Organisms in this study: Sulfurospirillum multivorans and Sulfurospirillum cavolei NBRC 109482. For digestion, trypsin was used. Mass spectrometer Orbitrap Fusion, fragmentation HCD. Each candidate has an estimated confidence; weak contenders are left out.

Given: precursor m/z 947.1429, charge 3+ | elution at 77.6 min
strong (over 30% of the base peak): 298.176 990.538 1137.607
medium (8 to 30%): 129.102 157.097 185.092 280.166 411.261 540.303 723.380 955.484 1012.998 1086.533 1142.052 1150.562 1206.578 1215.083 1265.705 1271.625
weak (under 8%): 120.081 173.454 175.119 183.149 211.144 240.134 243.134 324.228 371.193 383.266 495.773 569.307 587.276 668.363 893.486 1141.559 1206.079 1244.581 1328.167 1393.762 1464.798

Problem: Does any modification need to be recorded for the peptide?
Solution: No, there is none to report.

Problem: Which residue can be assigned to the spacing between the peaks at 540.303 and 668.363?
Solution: Peak-to-peak difference 128.060; matches glutamine (Q), residue mass 128.059.

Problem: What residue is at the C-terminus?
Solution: Arginine (R)

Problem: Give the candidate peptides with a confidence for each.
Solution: SPILEQFDNEAMAQKFPGLSFNVTR
How sure: 0.99

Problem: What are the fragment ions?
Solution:
mz,ion
120.081,imm(F)
157.097,a2+
175.119,y1+
183.149,int. PI-CO
185.092,b2+
211.144,int. PI
243.134,int. LE
280.166,b3-H2O+
298.176,b3+
324.228,int. PIL
371.193,int. LEQ
383.266,a4+
411.261,b4+
495.773,y9++
540.303,b5+
569.307,y10++
668.363,b6+
723.380,y6+
893.486,y8+
955.484,y17++
990.538,y9+
1012.998,y18++
1086.533,y19++
1137.607,y10+
1141.559,y20-H2O++
1142.052,y20-NH3++
1150.562,y20++
1206.079,y21-H2O++
1206.578,y21-NH3++
1215.083,y21++
1244.581,b11+
1265.705,y11+
1271.625,y22++
1328.167,y23++
1393.762,y12+
1464.798,y13+

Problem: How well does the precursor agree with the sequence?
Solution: The calculated value is m/z 947.1410, and the resulting error is +2.0 ppm.

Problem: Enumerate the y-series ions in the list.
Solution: y1, y6, y8, y9, y10, y11, y12, y13, y17, y18, y19, y20, y21, y22 and y23.

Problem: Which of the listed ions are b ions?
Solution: b2, b3, b4, b5, b6 and b11.

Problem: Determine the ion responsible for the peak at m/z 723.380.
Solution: At m/z 723.380: y6+, corresponding to the last 6 residues (SFNVTR), charge 1+.